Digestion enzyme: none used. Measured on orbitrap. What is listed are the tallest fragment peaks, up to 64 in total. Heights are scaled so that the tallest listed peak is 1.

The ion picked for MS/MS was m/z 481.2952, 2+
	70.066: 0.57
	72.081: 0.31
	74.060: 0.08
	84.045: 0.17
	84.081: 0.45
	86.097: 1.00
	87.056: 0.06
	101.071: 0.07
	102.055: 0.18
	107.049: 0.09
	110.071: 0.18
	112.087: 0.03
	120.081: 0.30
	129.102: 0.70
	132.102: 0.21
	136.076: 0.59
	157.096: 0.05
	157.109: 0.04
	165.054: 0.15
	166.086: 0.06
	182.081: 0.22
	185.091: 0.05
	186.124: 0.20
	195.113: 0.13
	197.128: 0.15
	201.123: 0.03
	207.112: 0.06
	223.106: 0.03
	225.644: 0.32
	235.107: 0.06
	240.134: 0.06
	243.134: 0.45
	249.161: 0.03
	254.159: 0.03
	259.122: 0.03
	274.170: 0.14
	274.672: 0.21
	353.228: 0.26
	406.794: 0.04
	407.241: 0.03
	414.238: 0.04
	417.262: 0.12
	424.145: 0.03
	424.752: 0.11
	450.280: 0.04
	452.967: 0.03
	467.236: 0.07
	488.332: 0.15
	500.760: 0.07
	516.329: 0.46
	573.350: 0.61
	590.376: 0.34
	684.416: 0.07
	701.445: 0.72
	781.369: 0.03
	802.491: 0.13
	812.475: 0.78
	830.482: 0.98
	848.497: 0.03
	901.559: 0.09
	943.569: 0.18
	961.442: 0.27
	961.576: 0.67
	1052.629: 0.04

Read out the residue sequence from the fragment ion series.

The precursor sits at m/z 481.2952 with charge 2+, so the neutral mass is 960.576 Da.

b ions in order from the N-terminus, measured from a proton (1.007):
b 417.262: +416.255 = an open gap
b 516.329: +99.067 = V
b 573.350: +57.021 = G
b 701.445: +128.095 = K
b 830.482: +129.037 = E
Taking water and the last b ion from MH+ leaves 113.09 = L/I

Result: <416.255>VGKEL, incomplete where a mass is shown. Read L as L or I.

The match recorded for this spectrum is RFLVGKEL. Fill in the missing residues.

416.255: RFL, 416.254 by calculation
Its calculated mass is 960.576 Da, and the precursor gives 960.576.

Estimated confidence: 99%
Fragment assignments: 86.097 immonium L/I, 830.482 b7, 812.475 b7-H2O, 701.445 b6, 129.102 int VG-CO, 961.576 parent, 573.350 b5, 516.329 b4, 243.134 y2-H2O, 84.081 immonium K-NH3, 72.081 immonium V, 120.081 immonium F, 132.102 y1, 186.124 int GK, 102.055 immonium E, 84.045 immonium E-H2O, 488.332 a4, 802.491 a7, 417.262 b3, 684.416 b6-NH3, 157.096 int VG, 414.238 int VGKE, 112.087 immonium R-NH3